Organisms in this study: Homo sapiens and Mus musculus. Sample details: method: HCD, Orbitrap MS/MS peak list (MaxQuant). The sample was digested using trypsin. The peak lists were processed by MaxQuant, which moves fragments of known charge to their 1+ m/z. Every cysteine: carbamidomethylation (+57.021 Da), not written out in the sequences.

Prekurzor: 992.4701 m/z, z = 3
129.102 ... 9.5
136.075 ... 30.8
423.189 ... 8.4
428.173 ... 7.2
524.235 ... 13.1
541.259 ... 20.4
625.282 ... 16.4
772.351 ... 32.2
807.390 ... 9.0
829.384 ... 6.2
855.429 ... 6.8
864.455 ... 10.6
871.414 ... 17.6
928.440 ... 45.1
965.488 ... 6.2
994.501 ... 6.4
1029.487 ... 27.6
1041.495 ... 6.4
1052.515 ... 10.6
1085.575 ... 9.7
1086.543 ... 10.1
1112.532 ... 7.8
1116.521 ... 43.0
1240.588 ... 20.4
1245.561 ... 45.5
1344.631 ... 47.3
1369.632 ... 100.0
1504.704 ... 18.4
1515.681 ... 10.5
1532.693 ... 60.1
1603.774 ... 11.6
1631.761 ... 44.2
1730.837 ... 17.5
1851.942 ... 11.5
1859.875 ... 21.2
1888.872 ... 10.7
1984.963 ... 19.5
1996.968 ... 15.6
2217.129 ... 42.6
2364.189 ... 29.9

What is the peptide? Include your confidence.
DPTNIKWGEAGAEYVVESTGVFTTM(+15.99)EK (prob. 99%)

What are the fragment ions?
y3 423.189
y4 524.235
y5 625.282
y6 772.351
y7 871.414
y8 928.440
y9 1029.487
y10 1116.521
y11 1245.561
y12 1344.631
b4 428.173
b5 541.259
b7 855.429
b9 1041.495
b10 1112.532
b12 1240.588
b13 1369.632
b14 1532.693
b15 1631.761
b16 1730.837
b17 1859.875
y1-H2O 129.102
y9-CH4SO 965.488
y10-CH4SO 1052.515
a14 1504.704
a15 1603.774
imm(Y) 136.075